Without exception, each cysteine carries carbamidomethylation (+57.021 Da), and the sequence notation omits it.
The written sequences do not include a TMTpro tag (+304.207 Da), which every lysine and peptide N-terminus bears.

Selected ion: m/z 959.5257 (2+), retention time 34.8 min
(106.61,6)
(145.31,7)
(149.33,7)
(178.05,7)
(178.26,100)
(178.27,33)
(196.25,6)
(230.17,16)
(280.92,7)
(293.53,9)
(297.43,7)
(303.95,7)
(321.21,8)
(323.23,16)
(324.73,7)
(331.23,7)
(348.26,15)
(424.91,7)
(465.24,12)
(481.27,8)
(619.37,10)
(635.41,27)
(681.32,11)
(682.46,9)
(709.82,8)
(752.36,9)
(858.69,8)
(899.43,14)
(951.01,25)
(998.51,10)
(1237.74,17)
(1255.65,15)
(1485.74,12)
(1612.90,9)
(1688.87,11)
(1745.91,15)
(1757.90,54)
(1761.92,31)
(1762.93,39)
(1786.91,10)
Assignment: CSEAFVREPSK - 99%
Molecular formula: C71[13C]14H138N18[15N]4O25S
Calculated monoisotopic mass: 1917.0275 Da
Error: +4.9 ppm
Share of listed intensity explained: 21%
Cleavages seen: 6 of 10
Organism: Mus musculus
Order not fixed by the main ion series: S2-E3, R7-E8, P9-K11
Explained peaks: y3 = 635.41 | y8 = 1237.74 | y8^2 = 619.37 | b1 = 465.24 | b3 = 681.32 | b4 = 752.36 | b5 = 899.43 | b6 = 998.51 | parent-NH3^2 = 951.01

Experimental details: The biological source of the sample is Mus musculus. The sample: material: heart. Cleavage enzyme: trypsin. Instrument: Orbitrap Fusion Lumos; fragmentation: HCD.